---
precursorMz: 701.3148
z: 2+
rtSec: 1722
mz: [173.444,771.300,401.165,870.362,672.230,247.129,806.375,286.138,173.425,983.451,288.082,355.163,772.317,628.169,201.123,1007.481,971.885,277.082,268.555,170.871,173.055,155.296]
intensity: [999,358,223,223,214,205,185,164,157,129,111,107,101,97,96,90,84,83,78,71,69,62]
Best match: HEM[+15.9949]EEVVLGDDI, probability 0.90
Formula: C58H92N14O24S
Calculated monoisotopic mass: 1400.6130 Da
Precursor mass error: +1.5 ppm
Share of listed intensity explained: 42%
Bonds covered: 5 of 11
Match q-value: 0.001
Protein's organism: Clostridioides difficile
Precursor neutral mass: 1400.615 Da
Fragment ions: y(2) at 247.129, internal LGD at 286.138, internal GDD at 288.082, y(4)-H2O at 401.165, b(5) at 672.230, b(6) at 771.300, b(7) at 870.362, b(8) at 983.451

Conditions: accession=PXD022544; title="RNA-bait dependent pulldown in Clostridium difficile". The origin of the sample is Clostridioides difficile 630. Sample details: strain: 630; material: cell lysate; extract: RNA-bait pull-down eluate (streptavidin beads). Proteins were proteolysed with trypsin. Instrument: Orbitrap Fusion; fragmentation: HCD.